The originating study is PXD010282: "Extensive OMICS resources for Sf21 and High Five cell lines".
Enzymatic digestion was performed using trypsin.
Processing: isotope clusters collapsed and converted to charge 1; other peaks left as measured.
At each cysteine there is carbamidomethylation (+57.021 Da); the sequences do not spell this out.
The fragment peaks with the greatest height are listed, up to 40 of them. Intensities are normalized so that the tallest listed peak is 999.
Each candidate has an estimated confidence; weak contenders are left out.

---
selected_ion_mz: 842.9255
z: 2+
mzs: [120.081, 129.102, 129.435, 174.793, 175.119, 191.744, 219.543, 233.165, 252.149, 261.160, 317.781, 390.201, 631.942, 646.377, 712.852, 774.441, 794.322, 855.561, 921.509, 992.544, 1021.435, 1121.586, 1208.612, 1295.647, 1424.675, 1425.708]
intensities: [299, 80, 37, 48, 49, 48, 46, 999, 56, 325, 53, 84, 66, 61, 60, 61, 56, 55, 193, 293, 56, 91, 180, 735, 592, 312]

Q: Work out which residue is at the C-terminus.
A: K, lysine.

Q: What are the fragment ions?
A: 646.38 y5 | 774.44 y6 +Q | 921.51 y7 +F | 992.54 y8 +A | 1121.59 y9 +E | 1208.61 y10 +S | 1295.65 y11 +S | 1424.68 y12 +E | 712.85 y12 2+ | 261.16 b2 +FI | 390.20 b3 +E | 129.10 y1-H2O | 233.17 a2 | 120.08 imm F

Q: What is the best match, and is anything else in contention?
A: {"FIESSEAFQEELKK": "confident"}

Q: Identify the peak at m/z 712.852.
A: At m/z 712.852 the ion is y12 2+, which denotes the last 12 residues (ESSEAFQEELKK), charge 2+.

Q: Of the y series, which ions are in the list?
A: y5, y6, y7, y8, y9, y10, y11 and y12.

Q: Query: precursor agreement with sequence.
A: We calculate m/z 842.9251, so the error is +0.5 ppm.